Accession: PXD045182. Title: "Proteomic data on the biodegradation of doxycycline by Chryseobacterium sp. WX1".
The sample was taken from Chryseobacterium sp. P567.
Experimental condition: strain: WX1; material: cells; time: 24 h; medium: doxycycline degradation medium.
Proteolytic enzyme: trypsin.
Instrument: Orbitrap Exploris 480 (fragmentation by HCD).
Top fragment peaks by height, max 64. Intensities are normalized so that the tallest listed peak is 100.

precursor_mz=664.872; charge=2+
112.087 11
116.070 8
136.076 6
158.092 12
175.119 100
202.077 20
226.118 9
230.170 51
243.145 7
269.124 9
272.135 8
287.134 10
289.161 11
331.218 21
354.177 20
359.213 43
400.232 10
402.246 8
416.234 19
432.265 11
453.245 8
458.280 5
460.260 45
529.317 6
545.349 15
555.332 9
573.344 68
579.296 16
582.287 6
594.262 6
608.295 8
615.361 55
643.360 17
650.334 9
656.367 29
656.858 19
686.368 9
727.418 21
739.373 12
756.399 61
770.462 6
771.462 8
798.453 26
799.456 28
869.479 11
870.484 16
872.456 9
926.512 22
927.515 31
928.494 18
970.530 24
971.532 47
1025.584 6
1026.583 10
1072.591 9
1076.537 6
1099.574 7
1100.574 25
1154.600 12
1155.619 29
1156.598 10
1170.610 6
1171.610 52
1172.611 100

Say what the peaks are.
175.119: y1 +R, 756.399: y7, 869.479: y8 +L, 970.530: y9 +T, 359.213: b1 +(+229.16)-E, 460.260: b2 +T, 573.344: b3 +L, 727.418: b5 +PG, 798.453: b6 +A, 926.512: b7 +Q, 1025.584: b8 +V, 158.092: y1-NH3, 287.134: y2-NH3, 739.373: y7-NH3, 555.332: b3-H2O, 331.218: a1, 432.265: a2, 545.349: a3, 770.462: a6, 226.118: internal-PGA, 354.177: internal-PGAQ, 453.245: internal-PGAQV, 582.287: internal-PGAQVE, 112.087: immonium R-NH3, 230.170: intact tag

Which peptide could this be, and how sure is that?
(+229.16)-ETLPGAQVER 0.99

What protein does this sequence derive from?
OmpA family protein (EG352_20960, A0AAD0YZS5, Chryseobacterium indologenes), residues 90 to 99; number of other genes with the same peptide: 3.

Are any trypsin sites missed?
Missed cleavages: none.